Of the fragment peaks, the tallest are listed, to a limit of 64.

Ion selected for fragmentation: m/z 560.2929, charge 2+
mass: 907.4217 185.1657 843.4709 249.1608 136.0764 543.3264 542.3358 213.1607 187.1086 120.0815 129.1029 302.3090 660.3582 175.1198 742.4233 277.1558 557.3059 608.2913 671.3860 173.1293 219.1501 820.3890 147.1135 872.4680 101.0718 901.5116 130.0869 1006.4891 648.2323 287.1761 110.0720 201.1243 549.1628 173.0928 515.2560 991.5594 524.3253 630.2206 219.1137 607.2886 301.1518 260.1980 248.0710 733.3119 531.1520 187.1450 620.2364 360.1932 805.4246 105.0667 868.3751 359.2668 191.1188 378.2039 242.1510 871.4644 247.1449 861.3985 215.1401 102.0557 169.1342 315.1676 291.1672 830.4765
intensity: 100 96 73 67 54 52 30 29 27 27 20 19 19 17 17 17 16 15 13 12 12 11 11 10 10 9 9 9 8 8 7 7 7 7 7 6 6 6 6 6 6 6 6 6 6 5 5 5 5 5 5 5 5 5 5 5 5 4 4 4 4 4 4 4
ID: LVSC[+57.0215]ADDVIK 99%
PTMs: carbamidomethylation on C4
Chemical formula: C47H82N12O17S
Monoisotopic mass: 1118.5642 Da
Bonds covered: 7 of 9
Measured neutral mass: 1118.571 Da
Fragment matches: y1+ at 147.11, y2+ at 260.20, y3+ at 359.27, y6+ at 660.36, y7+ at 820.39, y8+ at 907.42, y9+ at 1006.49, b2+ at 213.16, y1-H2O+ at 129.10, y1-NH3+ at 130.09, a2+ at 185.17

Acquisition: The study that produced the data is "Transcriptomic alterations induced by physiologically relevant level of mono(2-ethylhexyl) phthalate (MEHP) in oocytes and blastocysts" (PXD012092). In terms of species, the sample is from Bos taurus. The protein sample was treated with trypsin for digestion. Spectra were acquired on Q Exactive.